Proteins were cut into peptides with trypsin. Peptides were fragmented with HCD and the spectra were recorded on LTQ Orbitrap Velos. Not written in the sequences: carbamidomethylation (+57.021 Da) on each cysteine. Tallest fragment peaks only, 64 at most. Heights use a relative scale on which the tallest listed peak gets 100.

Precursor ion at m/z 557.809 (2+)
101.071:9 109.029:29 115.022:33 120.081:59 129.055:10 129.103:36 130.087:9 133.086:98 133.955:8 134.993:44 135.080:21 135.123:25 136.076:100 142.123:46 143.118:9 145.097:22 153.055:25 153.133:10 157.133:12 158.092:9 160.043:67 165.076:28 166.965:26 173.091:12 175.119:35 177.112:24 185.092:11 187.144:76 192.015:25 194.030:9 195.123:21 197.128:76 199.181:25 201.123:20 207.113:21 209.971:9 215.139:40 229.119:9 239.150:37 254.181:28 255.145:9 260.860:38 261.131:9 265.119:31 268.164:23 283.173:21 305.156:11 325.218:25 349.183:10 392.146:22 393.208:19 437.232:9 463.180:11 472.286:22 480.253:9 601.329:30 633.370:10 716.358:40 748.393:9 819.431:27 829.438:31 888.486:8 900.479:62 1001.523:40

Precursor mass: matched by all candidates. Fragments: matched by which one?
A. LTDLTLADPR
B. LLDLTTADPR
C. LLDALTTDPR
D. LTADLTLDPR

Best fit: D

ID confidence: 95%
Peak assignments: {"175.12": "y1", "601.33": "y5", "829.44": "y7", "900.48": "y8", "1001.52": "y9", "215.14": "b2", "158.09": "y1-NH3", "255.15": "y2-NH3", "197.13": "b2-H2O", "268.16": "b3-H2O", "187.14": "a2"}